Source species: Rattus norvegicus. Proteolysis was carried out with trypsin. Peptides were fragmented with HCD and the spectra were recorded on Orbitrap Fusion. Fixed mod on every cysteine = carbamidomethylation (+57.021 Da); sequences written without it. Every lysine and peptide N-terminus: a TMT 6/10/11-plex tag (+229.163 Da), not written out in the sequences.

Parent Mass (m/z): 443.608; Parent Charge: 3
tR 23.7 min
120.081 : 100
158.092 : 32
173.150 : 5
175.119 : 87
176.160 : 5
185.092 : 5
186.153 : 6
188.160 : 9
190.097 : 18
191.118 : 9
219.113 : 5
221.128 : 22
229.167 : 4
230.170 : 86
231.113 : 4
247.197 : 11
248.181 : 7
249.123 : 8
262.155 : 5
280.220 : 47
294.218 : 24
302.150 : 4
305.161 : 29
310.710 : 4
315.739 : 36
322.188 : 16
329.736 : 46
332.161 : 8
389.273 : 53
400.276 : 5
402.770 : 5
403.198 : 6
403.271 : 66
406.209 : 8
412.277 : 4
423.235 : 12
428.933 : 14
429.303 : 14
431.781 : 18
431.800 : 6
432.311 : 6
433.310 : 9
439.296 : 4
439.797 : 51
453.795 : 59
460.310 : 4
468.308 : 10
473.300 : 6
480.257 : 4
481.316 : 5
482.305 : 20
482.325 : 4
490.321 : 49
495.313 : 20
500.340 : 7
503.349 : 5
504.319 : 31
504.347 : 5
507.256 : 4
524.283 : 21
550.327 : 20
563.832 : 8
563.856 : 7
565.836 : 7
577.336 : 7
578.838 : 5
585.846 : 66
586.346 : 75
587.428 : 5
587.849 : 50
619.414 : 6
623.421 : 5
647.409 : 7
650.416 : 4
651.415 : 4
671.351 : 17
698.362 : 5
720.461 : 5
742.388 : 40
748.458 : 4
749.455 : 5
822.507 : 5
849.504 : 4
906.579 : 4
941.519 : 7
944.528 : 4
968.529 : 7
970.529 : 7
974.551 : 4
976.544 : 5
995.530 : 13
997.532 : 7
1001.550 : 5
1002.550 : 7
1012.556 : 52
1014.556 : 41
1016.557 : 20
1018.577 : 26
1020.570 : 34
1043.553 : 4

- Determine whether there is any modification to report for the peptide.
  No, none to report.

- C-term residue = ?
  Arginine (R).

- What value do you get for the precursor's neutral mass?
  The value is 1327.802 Da, the product of (m/z − 1.00728) and 3.

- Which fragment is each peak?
  y1 (175.119) | y2 (322.188) | y3 (423.235) | y4 (524.283) | y5 (671.351) | y6 (742.388) | b1 (587.428) | b1²⁺ (294.218) | b2²⁺ (329.736) | b3²⁺ (403.271) | b4 (906.579) | b4²⁺ (453.795) | b5²⁺ (504.319) | y1-NH3 (158.092) | y2-NH3 (305.161) | y3-NH3 (406.209) | y4-NH3 (507.256) | b5-H2O²⁺ (495.313) | immonium F (120.081) | tag ion (230.170)

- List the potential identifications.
  KAFTTFR (confidence 99%)

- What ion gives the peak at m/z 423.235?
  The peak at m/z 423.235 is assigned to y3, which represents the last 3 residues (TFR), charge 1+.

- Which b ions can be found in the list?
  b1, b2, b3, b4 and b5.

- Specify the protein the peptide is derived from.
  Inositol 1,4,5-trisphosphate-gated calcium channel ITPR1 (Itpr1, P29994), residues 1925 to 1931.

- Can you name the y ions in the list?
  y1, y2, y3, y4, y5 and y6.